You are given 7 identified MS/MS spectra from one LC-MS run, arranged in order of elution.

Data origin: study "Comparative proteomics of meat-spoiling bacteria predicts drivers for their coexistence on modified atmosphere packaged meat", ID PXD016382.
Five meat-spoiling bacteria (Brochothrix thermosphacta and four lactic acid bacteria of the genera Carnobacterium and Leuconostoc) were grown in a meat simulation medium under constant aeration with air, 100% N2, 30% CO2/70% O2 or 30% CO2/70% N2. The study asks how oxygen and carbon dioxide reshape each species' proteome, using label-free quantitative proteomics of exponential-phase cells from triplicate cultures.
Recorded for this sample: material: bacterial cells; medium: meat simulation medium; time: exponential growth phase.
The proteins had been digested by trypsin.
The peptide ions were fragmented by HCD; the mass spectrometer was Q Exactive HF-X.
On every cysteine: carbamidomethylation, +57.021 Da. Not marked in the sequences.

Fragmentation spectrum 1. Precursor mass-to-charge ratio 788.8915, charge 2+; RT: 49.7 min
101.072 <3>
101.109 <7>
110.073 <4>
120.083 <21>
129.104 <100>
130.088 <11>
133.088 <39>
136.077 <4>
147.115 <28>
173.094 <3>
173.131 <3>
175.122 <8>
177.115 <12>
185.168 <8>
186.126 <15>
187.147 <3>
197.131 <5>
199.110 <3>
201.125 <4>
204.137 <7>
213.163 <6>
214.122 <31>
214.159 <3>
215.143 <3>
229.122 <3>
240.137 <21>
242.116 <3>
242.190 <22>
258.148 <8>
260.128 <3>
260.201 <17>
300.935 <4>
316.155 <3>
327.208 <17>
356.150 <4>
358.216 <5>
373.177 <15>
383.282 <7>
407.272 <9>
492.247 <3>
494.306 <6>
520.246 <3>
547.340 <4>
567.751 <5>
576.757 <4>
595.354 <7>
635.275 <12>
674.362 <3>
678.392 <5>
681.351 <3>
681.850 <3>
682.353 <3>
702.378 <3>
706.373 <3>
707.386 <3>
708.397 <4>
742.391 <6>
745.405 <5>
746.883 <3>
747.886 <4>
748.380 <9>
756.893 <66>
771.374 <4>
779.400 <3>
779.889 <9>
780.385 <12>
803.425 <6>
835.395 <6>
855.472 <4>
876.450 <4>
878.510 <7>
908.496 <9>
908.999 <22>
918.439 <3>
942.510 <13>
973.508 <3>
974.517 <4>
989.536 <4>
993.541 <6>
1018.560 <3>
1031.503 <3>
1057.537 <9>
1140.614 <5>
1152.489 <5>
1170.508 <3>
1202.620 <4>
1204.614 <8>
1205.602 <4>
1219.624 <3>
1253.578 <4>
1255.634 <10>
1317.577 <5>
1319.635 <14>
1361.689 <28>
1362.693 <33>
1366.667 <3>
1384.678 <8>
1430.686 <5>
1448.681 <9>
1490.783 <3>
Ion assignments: 147.115 [y1] | 260.201 [y2] | 407.272 [y3] | 494.306 [y4] | 595.354 [y5] | 742.391 [y6] | 855.472 [y7] | 942.510 [y8] | 1057.537 [y9] | 1204.614 [y10] | 1319.635 [y11] | 1448.681 [y12] | 258.148 [b2] | 373.177 [b3] | 520.246 [b4] | 635.275 [b5] | 835.395 [b7] | 1170.508 [b10] | 1317.577 [b11] | 129.104 [y1-H2O] | 130.088 [y1-NH3] | 242.190 [y2-H2O] | 678.392 [y6-CH4SO] | 878.510 [y8-CH4SO] | 993.541 [y9-CH4SO] | 1140.614 [y10-CH4SO] | 1255.634 [y11-CH4SO] | 1384.678 [y12-CH4SO] | 240.137 [b2-H2O] | 356.150 [b3-NH3] | 918.439 [b8-CH4SO] | 576.757 [b10-H2O²⁺] | 1253.578 [b11-CH4SO] | 1366.667 [b12-CH4SO] | 101.109 [a1] | 756.893 [prec-CH4SO²⁺] | 779.889 [prec-H2O²⁺] | 780.385 [prec-NH3²⁺] | 316.155 [DSL internal] | 120.083 [imm(F)]
Peptide candidates:
  KEDFDSLM(+15.99)TSFLK, high

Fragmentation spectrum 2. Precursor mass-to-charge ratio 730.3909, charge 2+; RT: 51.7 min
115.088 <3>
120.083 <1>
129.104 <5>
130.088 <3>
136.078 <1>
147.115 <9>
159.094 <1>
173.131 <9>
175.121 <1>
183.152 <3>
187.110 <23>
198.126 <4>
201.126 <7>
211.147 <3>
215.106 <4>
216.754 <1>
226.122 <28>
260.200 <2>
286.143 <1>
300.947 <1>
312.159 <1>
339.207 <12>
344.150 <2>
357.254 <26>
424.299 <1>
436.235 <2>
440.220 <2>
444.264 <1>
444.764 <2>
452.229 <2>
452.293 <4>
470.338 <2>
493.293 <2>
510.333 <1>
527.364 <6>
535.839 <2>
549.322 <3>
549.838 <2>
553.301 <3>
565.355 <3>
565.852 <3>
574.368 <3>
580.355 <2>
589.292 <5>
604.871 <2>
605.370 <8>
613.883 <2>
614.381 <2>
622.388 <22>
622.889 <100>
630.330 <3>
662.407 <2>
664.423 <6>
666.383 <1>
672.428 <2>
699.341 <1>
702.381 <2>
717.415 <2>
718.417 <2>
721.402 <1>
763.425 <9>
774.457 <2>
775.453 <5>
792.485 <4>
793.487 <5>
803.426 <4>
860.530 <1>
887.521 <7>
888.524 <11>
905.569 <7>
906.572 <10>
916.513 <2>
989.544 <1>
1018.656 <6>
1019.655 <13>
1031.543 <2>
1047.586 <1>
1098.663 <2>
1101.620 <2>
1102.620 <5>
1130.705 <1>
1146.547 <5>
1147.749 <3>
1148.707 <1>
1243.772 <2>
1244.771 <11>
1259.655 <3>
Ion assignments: 175.121 [y1] | 452.229 [y3] | 589.292 [y4] | 702.381 [y5] | 803.426 [y6] | 916.513 [y7] | 1031.543 [y8] | 1259.655 [y10] | 630.330 [y10²⁺] | 201.126 [b2] | 173.131 [a2] | 136.078 [imm(Y)]
Peptide candidates:
  SIIDDLTIHYNR, fairly high
Looks chimeric with: DVPQLIQHGLPLK, charge 2, m/z 729.44; its peaks: 147.115 [y1] | 215.106 [b2] | 260.200 [y2] | 312.159 [b3] | 357.254 [y3] | 440.220 [b4] | 470.338 [y4] | 527.364 [y5] | 553.301 [b5] | 664.423 [y6] | 792.485 [y7] | 905.569 [y8] | 1018.656 [y9] | 1101.620 [b10] | 1243.772 [y11]

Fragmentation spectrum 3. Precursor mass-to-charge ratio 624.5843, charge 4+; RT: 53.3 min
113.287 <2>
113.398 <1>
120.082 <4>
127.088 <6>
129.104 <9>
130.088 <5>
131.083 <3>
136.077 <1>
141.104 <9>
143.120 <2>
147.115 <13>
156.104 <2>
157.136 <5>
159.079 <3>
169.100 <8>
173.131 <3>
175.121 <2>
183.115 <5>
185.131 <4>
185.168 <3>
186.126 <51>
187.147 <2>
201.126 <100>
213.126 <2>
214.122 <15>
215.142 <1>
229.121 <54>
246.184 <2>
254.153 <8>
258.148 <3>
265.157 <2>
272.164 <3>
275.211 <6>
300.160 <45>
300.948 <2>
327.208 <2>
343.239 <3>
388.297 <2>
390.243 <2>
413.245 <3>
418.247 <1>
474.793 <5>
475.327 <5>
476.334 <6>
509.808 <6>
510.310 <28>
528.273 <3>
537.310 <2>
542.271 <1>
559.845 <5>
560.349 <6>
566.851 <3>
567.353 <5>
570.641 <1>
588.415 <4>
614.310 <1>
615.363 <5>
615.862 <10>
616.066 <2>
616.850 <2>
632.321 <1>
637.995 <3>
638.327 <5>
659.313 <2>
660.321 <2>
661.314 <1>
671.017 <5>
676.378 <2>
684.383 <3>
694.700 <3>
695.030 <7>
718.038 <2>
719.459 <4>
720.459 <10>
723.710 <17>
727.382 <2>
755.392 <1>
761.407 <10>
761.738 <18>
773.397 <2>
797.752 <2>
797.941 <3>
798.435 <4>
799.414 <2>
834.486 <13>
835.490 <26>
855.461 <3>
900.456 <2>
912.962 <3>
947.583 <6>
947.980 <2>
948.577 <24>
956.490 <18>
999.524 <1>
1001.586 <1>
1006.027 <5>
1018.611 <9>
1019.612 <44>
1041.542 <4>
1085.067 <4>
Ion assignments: 147.115 [y1] | 246.184 [y2] | 390.243 [y4] | 537.310 [y5] | 684.383 [y6] | 799.414 [y7] | 900.456 [y8] | 999.524 [y9] | 676.378 [y12²⁺] | 797.941 [y14²⁺] | 855.461 [y15²⁺] | 570.641 [y15³⁺] | 912.962 [y16²⁺] | 956.490 [y17²⁺] | 637.995 [y17³⁺] | 1006.027 [y18²⁺] | 671.017 [y18³⁺] | 1041.542 [y19²⁺] | 694.700 [y19³⁺] | 1085.067 [y20²⁺] | 723.710 [y20³⁺] | 761.407 [y21³⁺] | 214.122 [b2] | 327.208 [b3] | 798.435 [b15²⁺] | 129.104 [y1-H2O] | 130.088 [y1-NH3] | 947.980 [y17-NH3²⁺] | 186.126 [a2] | 254.153 [ISA-H2O internal] | 258.148 [SAV internal] | 272.164 [ISA internal] | 120.082 [imm(F)] | 638.327 [y17³⁺ iso1] | 695.030 [y19³⁺ iso1] | 761.738 [y21³⁺ iso1]
Peptide candidates:
  NVISAVSDDKDRPVVTDFFGSVK, high
Looks chimeric with: DIALDMLSLKK, charge 2, m/z 623.87; its peaks: 229.121 [b2] | 275.211 [y2] | 300.160 [b3] | 388.297 [y3] | 413.245 [b4] | 475.327 [y4] | 528.273 [b5] | 588.415 [y5] | 659.313 [b6] | 719.459 [y6] | 834.486 [y7] | 1018.611 [y9]

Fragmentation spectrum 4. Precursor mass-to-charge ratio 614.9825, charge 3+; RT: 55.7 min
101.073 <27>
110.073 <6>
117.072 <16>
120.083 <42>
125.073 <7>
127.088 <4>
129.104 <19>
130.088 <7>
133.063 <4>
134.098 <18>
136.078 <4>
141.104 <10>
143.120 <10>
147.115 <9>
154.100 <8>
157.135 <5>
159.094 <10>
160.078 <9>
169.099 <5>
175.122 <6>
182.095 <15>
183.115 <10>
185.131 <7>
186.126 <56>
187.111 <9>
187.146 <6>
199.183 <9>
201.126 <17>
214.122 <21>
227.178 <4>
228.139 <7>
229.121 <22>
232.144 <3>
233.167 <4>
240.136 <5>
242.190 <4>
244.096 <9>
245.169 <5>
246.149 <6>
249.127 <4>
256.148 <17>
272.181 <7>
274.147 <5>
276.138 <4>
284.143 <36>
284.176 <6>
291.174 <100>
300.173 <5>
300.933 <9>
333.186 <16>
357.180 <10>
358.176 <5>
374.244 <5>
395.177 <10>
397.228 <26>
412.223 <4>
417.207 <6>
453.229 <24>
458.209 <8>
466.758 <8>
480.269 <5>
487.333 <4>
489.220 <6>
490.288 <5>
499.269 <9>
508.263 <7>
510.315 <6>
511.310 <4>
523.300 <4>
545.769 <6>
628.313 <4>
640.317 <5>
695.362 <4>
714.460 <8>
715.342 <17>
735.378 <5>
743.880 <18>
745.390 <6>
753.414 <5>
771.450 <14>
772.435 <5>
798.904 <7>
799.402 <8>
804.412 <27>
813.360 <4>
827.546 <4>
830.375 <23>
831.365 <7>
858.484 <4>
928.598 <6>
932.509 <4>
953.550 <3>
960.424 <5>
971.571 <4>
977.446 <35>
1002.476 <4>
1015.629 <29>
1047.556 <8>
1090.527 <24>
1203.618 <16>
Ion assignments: 147.115 [y1] | 284.176 [y2] | 499.269 [y4] | 628.313 [y5] | 715.342 [y6] | 358.176 [y6²⁺] | 830.375 [y7] | 977.446 [y8] | 1090.527 [y9] | 545.769 [y9²⁺] | 1203.618 [y10] | 743.880 [y12²⁺] | 229.121 [b2] | 357.180 [b3] | 640.317 [b5] | 129.104 [y1-H2O] | 130.088 [y1-NH3] | 960.424 [y8-NH3] | 798.904 [y13-H2O²⁺] | 799.402 [y13-NH3²⁺] | 201.126 [a2] | 397.228 [PWL internal] | 510.315 [PWLL internal] | 101.073 [imm(Q)] | 110.073 [imm(H)] | 120.083 [imm(F)] | 159.094 [imm(W)]
Peptide candidates:
  LDQPWLLFDSETNHK, high

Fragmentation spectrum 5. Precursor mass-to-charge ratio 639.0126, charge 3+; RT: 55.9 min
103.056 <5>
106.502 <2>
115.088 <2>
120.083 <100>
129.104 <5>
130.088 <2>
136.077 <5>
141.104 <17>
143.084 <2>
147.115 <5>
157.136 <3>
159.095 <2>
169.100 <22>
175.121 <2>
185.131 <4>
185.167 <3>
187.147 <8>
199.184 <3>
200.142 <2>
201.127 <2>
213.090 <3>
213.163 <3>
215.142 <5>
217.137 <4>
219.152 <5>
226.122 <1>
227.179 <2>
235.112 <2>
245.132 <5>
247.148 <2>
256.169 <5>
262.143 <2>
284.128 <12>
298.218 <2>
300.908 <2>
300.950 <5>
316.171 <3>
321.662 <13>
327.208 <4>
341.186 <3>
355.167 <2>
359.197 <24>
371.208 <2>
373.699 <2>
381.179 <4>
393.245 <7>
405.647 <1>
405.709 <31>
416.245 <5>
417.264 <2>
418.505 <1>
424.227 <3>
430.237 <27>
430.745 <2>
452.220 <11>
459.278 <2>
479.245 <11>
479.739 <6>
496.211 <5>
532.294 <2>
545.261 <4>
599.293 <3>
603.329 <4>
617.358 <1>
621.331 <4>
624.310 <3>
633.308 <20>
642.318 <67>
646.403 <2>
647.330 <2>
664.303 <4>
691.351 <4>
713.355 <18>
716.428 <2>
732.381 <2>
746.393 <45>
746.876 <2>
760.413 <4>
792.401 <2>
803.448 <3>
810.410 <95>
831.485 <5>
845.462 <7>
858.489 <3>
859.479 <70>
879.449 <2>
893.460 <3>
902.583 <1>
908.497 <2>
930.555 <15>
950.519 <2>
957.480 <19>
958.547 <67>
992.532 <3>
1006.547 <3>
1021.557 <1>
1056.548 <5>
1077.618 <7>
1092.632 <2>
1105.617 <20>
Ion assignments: 147.115 [y1] | 262.143 [y2] | 359.197 [y3] | 430.237 [y4] | 545.261 [y5] | 642.318 [y6] | 321.662 [y6²⁺] | 713.355 [y7] | 810.410 [y8] | 405.709 [y8²⁺] | 957.480 [y9] | 479.245 [y9²⁺] | 1056.548 [y10] | 371.208 [b3] | 633.308 [b5] | 746.393 [b6] | 373.699 [b6²⁺] | 859.479 [b7] | 958.547 [b8] | 1105.617 [b9] | 129.104 [y1-H2O] | 130.088 [y1-NH3] | 341.186 [y3-H2O] | 624.310 [y6-H2O] | 792.401 [y8-H2O] | 831.485 [a7] | 930.555 [a8] | 1077.618 [a9] | 141.104 [PA-CO internal] | 169.100 [PA internal] | 185.167 [IV-CO internal] | 199.184 [II-CO internal] | 213.090 [PD internal] | 213.163 [IV internal] | 217.137 [FP-CO internal] | 219.152 [VF-CO internal] | 227.179 [II internal] | 245.132 [FP internal] | 247.148 [VF internal] | 284.128 [APD internal] | 316.171 [FPA internal] | 355.167 [APDA internal] | 381.179 [PAPD internal] | 452.220 [PAPDA internal] | 496.211 [PDAPD internal] | 532.294 [RFDI internal] | 120.083 [imm(F)]
Peptide candidates:
  VDRFDIIVFPAPDAPDK, high

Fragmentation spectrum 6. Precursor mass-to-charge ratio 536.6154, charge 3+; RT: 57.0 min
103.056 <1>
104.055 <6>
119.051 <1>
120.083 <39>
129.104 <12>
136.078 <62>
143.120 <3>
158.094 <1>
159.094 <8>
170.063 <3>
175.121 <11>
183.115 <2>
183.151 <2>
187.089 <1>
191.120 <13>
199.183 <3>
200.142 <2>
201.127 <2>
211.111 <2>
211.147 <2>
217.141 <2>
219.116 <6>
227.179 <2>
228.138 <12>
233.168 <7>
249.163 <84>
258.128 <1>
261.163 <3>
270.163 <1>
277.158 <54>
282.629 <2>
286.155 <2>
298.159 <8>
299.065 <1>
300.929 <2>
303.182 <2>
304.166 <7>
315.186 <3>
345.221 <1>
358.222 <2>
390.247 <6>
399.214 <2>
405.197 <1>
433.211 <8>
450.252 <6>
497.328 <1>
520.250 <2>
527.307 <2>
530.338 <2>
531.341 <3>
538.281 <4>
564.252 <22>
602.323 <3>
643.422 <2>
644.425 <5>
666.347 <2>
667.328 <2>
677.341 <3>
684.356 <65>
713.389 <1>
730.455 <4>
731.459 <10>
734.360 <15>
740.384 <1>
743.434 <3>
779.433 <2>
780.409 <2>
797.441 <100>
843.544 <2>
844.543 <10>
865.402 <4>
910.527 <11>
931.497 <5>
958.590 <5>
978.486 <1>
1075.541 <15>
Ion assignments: 175.121 [y1] | 304.166 [y2] | 433.211 [y3] | 564.252 [y4] | 282.629 [y4²⁺] | 677.341 [y5] | 734.360 [y6] | 865.402 [y7] | 978.486 [y8] | 1075.541 [y9] | 602.323 [y10²⁺] | 219.116 [b2] | 405.197 [b3] | 743.434 [b6] | 931.497 [b8] | 158.094 [y1-NH3] | 286.155 [y2-H2O] | 191.120 [a2] | 399.214 [PLMG internal] | 104.055 [imm(M)] | 120.083 [imm(F)] | 159.094 [imm(W)]
Peptide candidates:
  FAWKPLMGIMEER, high
Looks chimeric with: YLLFSFQR, charge 2, m/z 537.30; its peaks: 277.158 [b2] | 303.182 [y2] | 390.247 [b3] | 450.252 [y3] | 684.356 [y5] | 797.441 [y6] | 910.527 [y7]

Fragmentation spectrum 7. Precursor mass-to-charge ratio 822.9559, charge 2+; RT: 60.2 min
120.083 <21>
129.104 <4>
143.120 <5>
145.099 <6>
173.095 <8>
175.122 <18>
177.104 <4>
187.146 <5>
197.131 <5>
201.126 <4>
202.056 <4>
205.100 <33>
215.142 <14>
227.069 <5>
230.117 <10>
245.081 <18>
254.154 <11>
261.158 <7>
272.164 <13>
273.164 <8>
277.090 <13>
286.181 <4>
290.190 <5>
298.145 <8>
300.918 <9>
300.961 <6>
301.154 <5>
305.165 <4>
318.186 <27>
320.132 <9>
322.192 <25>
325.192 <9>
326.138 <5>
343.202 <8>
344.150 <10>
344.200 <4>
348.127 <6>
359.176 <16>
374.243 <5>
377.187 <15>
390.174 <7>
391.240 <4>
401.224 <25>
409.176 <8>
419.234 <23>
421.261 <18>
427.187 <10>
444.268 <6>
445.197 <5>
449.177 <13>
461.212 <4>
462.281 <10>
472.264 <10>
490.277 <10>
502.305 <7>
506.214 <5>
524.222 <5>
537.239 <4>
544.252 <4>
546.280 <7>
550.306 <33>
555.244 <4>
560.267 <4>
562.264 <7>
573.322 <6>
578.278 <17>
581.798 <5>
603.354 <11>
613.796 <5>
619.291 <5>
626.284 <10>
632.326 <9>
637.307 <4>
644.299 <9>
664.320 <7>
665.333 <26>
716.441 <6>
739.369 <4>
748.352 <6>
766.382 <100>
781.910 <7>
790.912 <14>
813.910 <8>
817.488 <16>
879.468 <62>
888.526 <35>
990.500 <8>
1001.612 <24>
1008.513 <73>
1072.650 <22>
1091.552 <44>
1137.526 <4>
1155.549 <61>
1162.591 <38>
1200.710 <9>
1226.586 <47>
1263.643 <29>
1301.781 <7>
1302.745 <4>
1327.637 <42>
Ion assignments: 261.158 [y2] | 374.243 [y3] | 502.305 [y4] | 603.354 [y5] | 716.441 [y6] | 817.488 [y7] | 888.526 [y8] | 1001.612 [y9] | 1072.650 [y10] | 1200.710 [y11] | 245.081 [b2] | 344.150 [b3] | 445.197 [b4] | 644.299 [b6] | 129.104 [y1-H2O] | 227.069 [b2-H2O] | 326.138 [b3-H2O] | 427.187 [b4-H2O] | 555.244 [b5-H2O] | 626.284 [b6-H2O] | 739.369 [b7-H2O]
Peptide candidates:
  EDVTQAIATLTQLNK, high
Looks chimeric with: FGITAM(+15.99)EITDEVFR, charge 2, m/z 822.91; its peaks: 175.122 [y1] | 205.100 [b2] | 318.186 [b3] | 322.192 [y2] | 419.234 [b4] | 421.261 [y3] | 550.306 [y4] | 637.307 [b6] | 665.333 [y5] | 766.382 [y6] | 879.468 [y7] | 1008.513 [y8] | 1155.549 [y9] | 1226.586 [y10] | 1327.637 [y11]